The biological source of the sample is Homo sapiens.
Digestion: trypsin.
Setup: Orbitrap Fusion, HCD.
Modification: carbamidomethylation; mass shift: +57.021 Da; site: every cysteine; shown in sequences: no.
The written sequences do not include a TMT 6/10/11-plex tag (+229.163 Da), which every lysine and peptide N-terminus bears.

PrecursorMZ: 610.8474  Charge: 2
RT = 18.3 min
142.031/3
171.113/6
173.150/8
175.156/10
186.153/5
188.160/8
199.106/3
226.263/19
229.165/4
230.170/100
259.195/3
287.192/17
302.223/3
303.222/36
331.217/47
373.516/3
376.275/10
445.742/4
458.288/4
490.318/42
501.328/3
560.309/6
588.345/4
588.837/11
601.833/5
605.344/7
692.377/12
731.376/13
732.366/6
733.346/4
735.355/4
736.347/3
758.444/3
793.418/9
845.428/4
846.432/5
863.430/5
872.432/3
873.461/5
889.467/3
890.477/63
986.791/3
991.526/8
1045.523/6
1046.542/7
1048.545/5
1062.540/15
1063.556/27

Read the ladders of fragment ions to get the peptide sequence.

Given a precursor m/z of 610.8474 and a charge of 2+, the neutral mass equals 1219.680 Da.

y-ion series, C-terminus onward, starting at 19.018 (water plus a proton):
y1 376.275: +357.257 = K(+229.16)
y2 490.318: +114.043 = N
y3 605.344: +115.026 = D
y4 692.377: +87.033 = S
y5 793.418: +101.041 = T
y6 890.477: +97.059 = P
From the last y ion up to MH+: 330.21 = T with the terminal +229.16

b series | from N-terminus | start H+ (1.007):
b1 331.217: +330.210 = T with the terminal +229.16
b 731.376: +400.159 = unidentified residues
b 845.428: +114.052 = N
The last b ion falls 357.25 short of MH+ minus water, which corresponds to K(+229.16)

Assigned peptide TPTSDNK, theoretical mass 1219.681 Da.

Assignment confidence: very high, 99%
Assigned peaks: 376.275 (y1); 490.318 (y2); 605.344 (y3); 692.377 (y4); 793.418 (y5); 890.477 (y6); 445.742 (y6 2+); 331.217 (b1); 731.376 (b5); 845.428 (b6); 303.222 (a1); 501.328 (a3); 171.113 (int PT-CO); 199.106 (int PT); 230.170 (whole tag); 846.432 (b6 M+1)